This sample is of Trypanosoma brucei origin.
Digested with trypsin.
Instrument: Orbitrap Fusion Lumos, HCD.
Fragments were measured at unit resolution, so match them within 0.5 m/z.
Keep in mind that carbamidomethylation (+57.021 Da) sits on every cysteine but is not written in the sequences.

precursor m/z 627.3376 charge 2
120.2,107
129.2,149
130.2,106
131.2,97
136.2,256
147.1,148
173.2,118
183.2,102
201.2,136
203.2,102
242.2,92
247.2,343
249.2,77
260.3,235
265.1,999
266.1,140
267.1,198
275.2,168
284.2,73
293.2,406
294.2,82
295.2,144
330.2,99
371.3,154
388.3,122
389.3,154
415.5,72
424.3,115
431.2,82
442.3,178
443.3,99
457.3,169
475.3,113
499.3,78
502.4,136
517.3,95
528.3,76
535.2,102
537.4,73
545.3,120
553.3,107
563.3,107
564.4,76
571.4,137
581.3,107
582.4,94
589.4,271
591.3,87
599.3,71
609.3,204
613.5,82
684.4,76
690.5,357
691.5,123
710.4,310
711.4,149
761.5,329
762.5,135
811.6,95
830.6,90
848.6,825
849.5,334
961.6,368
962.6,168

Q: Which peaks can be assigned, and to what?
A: y1 +K (147.1), y2 +L (260.3), y3 +E (389.3), y4 +L (502.4), y5 +S (589.4), y6 +T (690.5), y7 +A (761.5), y8 +S (848.6), y9 +L (961.6), b2 +EY (293.2), b5 +LSA (564.4), y1-H2O (129.2), y2-H2O (242.2), y3-H2O (371.3), y5-H2O (571.4), y8-H2O (830.6), b2-H2O (275.2), b3-H2O (388.3), b4-H2O (475.3), a2 (265.1), Y immonium (136.2), y6 M+1 (691.5), y7 M+1 (762.5), y8 M+1 (849.5), y9 M+1 (962.6)

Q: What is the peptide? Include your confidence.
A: {"EYLSATSLELK": "high, 99%"}

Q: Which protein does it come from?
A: Uncharacterized protein (Tb09.211.0950, Q38E61), residues 805 to 815.

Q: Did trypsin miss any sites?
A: The peptide contains none.